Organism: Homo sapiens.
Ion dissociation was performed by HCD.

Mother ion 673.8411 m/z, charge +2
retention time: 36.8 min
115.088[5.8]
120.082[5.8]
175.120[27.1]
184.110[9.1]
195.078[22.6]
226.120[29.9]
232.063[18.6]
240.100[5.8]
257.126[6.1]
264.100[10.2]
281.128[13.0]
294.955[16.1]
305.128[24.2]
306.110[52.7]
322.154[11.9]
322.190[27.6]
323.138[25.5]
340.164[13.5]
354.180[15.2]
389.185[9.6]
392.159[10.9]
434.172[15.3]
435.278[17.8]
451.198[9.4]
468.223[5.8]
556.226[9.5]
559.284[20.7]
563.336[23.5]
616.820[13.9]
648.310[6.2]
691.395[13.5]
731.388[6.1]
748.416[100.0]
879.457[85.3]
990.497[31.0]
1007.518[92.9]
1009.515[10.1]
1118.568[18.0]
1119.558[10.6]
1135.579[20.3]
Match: NPQQMGQQIFR (very high)
Modifications: none
Precursor mass error: +8.6 ppm
Matched intensity: 70%
Bonds covered: 10 of 10
Species: Homo sapiens
Fragment ions:
115.088[5.8] none
120.082[5.8] immonium F
175.120[27.1] y_1
184.110[9.1] a_2
195.078[22.6] b_2-NH3
226.120[29.9] internal PQ
232.063[18.6] none
240.100[5.8] none
257.126[6.1] internal QQ
264.100[10.2] none
281.128[13.0] none
294.955[16.1] none
305.128[24.2] none
306.110[52.7] none
322.154[11.9] b_3-H2O
322.190[27.6] y_2
323.138[25.5] b_3-NH3
340.164[13.5] b_3
354.180[15.2] internal PQQ
389.185[9.6] none
392.159[10.9] none
434.172[15.3] none
435.278[17.8] y_3
451.198[9.4] b_4-NH3
468.223[5.8] b_4
556.226[9.5] none
559.284[20.7] none
563.336[23.5] y_4
616.820[13.9] y_10^2
648.310[6.2] none
691.395[13.5] y_5
731.388[6.1] y_6-NH3
748.416[100.0] y_6
879.457[85.3] y_7
990.497[31.0] y_8-NH3
1007.518[92.9] y_8
1009.515[10.1] none
1118.568[18.0] none
1119.558[10.6] none
1135.579[20.3] y_9